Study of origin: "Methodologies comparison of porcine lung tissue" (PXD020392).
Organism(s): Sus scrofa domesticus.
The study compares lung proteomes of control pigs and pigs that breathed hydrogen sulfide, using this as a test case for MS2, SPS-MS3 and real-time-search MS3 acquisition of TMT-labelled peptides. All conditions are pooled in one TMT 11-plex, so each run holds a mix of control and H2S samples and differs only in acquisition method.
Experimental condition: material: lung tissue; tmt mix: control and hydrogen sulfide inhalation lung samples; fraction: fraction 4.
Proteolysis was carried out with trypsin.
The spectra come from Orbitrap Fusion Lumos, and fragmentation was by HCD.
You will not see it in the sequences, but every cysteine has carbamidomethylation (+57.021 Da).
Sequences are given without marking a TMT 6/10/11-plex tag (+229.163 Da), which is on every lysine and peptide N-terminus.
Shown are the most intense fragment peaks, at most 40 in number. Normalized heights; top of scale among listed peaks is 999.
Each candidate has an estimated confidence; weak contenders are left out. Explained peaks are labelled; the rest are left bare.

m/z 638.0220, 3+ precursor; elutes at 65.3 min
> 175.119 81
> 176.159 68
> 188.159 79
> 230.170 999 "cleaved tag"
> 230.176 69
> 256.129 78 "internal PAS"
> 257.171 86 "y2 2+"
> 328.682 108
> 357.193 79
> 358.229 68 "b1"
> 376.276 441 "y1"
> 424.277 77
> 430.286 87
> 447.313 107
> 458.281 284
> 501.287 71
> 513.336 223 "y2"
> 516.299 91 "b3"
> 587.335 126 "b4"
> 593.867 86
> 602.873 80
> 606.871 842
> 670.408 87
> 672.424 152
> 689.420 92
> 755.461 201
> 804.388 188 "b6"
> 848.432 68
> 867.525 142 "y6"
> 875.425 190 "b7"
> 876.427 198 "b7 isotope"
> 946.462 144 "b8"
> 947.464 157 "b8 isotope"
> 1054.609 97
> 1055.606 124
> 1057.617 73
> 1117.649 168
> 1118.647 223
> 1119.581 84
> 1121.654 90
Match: QTGACGAAVPASVHK
Est. probability: 0.99
Other possibilities: none in contention
Modifications: only the fixed ones
Chemical formula: C76[13C]8H140N22[15N]2O24S
Precursor mass error: +2.1 ppm
Backbone bonds with an ion: 9 of 14
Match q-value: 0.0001
Source protein: Aminoacyl tRNA synthase complex-interacting multifunctional protein 2 (AIMP2, A0A8D0X0B6)
Protein positions: 286-300
Stretches of unproven order: T2-G3, C5-G6, P10-V13